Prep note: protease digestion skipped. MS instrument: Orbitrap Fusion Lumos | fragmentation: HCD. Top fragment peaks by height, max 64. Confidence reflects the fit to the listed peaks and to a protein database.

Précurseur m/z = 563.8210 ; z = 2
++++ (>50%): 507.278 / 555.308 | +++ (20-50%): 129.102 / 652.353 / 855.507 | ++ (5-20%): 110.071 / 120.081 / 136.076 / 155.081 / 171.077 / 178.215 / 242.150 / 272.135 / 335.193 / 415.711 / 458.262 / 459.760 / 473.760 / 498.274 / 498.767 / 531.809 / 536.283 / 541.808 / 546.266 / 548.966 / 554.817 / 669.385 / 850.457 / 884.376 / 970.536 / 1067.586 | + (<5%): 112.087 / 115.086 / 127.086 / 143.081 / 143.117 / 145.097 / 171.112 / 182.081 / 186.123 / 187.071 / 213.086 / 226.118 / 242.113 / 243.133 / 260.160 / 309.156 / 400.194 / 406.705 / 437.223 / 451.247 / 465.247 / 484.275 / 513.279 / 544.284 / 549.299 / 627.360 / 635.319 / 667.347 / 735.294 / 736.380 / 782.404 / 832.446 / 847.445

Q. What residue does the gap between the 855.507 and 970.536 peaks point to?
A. With a residue mass of 115.027, aspartate (D) matches the gap of 115.029.

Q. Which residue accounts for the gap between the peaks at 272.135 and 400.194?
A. A gap of 128.059 fits glutamine (Q), residue mass 128.059.

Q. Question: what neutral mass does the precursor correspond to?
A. 1125.627 Da [(m/z − 1.00728) × 2].

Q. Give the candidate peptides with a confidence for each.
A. RDQLRPTQL
Estimated confidence: 99%

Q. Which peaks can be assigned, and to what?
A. 260.160 is y2 | 458.262 is y4 | 855.507 is y7 | 970.536 is y8 | 272.135 is b2 | 400.194 is b3 | 513.279 is b4 | 669.385 is b5 | 335.193 is b5++ | 498.274 is b8++ | 242.150 is y2-H2O | 243.133 is y2-NH3 | 652.353 is b5-NH3 | 850.457 is b7-NH3 | 554.817 is precursor-H2O++ | 555.308 is precursor-NH3++ | 112.087 is immonium R-NH3